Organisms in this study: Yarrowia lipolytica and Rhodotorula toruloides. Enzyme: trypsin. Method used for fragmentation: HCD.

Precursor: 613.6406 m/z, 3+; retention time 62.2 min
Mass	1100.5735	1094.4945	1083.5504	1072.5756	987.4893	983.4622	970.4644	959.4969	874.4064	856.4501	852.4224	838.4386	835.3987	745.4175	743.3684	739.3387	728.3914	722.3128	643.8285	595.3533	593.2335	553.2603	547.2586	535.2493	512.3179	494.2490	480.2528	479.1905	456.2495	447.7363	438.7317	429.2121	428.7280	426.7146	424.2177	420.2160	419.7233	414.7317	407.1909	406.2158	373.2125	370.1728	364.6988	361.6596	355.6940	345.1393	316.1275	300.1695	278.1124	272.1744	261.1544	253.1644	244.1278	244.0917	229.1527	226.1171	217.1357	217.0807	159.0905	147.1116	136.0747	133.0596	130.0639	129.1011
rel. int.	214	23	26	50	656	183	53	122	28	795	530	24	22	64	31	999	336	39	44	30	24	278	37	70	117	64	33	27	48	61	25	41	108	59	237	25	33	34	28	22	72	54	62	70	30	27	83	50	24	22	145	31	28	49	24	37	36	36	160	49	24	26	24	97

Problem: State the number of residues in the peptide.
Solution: A total of 14 residues.

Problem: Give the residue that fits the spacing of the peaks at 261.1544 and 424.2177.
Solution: The separation is 163.0633, consistent with tyrosine (Y) at residue mass 163.0633.

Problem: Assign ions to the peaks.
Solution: 147.11 = y1 +K; 261.15 = y2 +N; 424.22 = y3 +Y; 553.26 = y4 +E; 739.34 = y5 +W; 370.17 = y5++; 852.42 = y6 +L; 426.71 = y6++; 983.46 = y7 +M; 512.32 = b4; 728.39 = b6 +TD; 364.70 = b6++; 856.45 = b7 +Q; 428.73 = b7++; 987.49 = b8 +M; 494.25 = b8++; 1100.57 = b9 +L; 643.83 = b10++ +W; 129.10 = y1-H2O; 244.13 = y2-NH3; 407.19 = y3-NH3; 535.25 = y4-H2O; 722.31 = y5-NH3; 361.66 = y5-NH3++; 835.40 = y6-NH3; 1094.49 = y8-NH3; 547.26 = y8-H2O++; 253.16 = b2-NH3; 595.35 = b5-H2O; 355.69 = b6-H2O++; 838.44 = b7-H2O; 419.72 = b7-H2O++; 420.22 = b7-NH3++; 970.46 = b8-NH3; 1083.55 = b9-NH3; 959.50 = a8; 1072.58 = a9; 217.08 = internal TD; 244.09 = internal DQ; 272.17 = internal LW-CO; 278.11 = internal YN; 300.17 = internal LW; 316.13 = internal WE; 345.14 = internal TDQ; 429.21 = internal LWE; 479.19 = internal WEY; 593.23 = internal WEYN; 136.07 = Imm-Y; 159.09 = Imm-W

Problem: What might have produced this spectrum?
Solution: LREITDQMLWEYNK, confident